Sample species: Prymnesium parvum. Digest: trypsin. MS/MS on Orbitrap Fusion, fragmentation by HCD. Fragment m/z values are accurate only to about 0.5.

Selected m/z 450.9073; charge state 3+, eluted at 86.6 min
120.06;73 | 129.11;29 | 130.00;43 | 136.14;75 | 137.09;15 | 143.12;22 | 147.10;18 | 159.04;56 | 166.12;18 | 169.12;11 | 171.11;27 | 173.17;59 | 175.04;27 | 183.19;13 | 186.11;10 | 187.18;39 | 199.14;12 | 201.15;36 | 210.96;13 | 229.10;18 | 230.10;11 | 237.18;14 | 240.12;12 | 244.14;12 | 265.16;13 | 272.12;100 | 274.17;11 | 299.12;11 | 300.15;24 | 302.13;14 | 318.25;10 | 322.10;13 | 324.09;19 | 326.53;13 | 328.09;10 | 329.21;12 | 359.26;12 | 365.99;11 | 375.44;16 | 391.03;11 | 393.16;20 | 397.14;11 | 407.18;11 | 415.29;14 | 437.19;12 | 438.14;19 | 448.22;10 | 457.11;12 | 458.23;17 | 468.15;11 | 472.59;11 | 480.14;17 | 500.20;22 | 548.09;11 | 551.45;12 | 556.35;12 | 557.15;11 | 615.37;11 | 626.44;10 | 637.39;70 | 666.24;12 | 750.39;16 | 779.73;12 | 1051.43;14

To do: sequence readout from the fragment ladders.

The neutral mass calculated from the precursor m/z 450.9073 and charge 3+ is 1349.700 Da.

Reading the y ions from the C-terminus, with water plus a proton (19.018) as the start:
y1 175.04: +156.02 = R
y2 272.12: +97.08 = P
y4 500.20: +228.08 = maybe D + L/I, or E + V, or M + P, or N + N; order not shown
y5 637.39: +137.19 = H
y6 750.39: +113.00 = L/I
y8 1051.43: +301.04 = maybe D + W; order not shown
Step from the final y ion to the whole peptide (MH+): 299.28 = maybe L/I + W; order not shown

b series, read from the N-terminus, starting from a proton (1.007):
b? 187.18: +186.17 = maybe W, or A + D, or E + G, or S + V; order not shown
b? 300.15: +112.97 = L/I
b? 415.29: +115.14 = D

From b 415.29, y 750.39 and the neutral mass: 186.03 = W

Partial sequence: [gap 186.17]LDWLH[gap 228.08]PR. Mass does not tell L from I, so L stands for either.

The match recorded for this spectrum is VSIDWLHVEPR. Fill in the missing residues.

- VS: calculated 186.100, observed 186.17
- VE: calculated 228.111, observed 228.08
The whole peptide comes to 1349.709 Da, against 1349.700 measured.

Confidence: firm
Fragment matches:
y1 +R 175.04
y2 +P 272.12
y3(2+) +E 201.15
y4 +V 500.20
y5 +H 637.39
y6 +L 750.39
y8 +DW 1051.43
y10(2+) +SI 626.44
b2 +VS 187.18
b3 +I 300.15
b4 +D 415.29
b4-H2O 397.14
imm(W) 159.04